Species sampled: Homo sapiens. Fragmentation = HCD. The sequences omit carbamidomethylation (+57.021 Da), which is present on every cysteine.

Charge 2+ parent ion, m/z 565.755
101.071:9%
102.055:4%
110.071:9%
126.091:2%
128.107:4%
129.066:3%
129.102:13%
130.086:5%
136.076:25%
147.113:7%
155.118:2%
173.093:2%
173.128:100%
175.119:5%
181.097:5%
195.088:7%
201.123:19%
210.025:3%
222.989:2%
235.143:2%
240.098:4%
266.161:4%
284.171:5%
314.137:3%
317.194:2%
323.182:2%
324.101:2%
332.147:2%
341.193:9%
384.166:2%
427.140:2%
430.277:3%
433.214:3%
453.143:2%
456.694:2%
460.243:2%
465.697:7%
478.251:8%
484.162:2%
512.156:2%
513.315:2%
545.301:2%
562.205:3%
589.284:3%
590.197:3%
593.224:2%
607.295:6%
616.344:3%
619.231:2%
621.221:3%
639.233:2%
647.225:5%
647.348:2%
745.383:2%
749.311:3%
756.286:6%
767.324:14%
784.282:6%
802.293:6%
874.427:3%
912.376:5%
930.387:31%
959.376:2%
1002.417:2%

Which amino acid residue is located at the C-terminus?
Lysine [K].

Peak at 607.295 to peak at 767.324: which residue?
The gap comes to 160.029. The residue that fits is cysteine (C) with carbamidomethylation, residue mass 160.031.

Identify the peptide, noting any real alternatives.
TVYCEHGHK
How sure: near certain
Next best: none in contention

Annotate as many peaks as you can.
147.113,y(1) +K
284.171,y(2) +H
341.193,y(3) +G
478.251,y(4) +H
607.295,y(5) +E
767.324,y(6) +C
384.166,y(6) 2+
930.387,y(7) +Y
465.697,y(7) 2+
201.123,b(2) +TV
129.102,y(1)-H2O
130.086,y(1)-NH3
266.161,y(2)-H2O
323.182,y(3)-H2O
460.243,y(4)-H2O
589.284,y(5)-H2O
749.311,y(6)-H2O
912.376,y(7)-H2O
456.694,y(7)-H2O 2+
173.128,a(2)
195.088,HG internal
324.101,YC internal
332.147,HGH internal
427.140,CEH internal
453.143,YCE internal
484.162,CEHG internal
102.055,immonium E
110.071,immonium H
136.076,immonium Y
Likely interfering peptide: EQEEADIAAR [z=2] - y(1) 175.119, y(3) 317.194, y(4) 430.277, y(5) 545.301, y(6) 616.344, y(7) 745.383, y(8) 874.427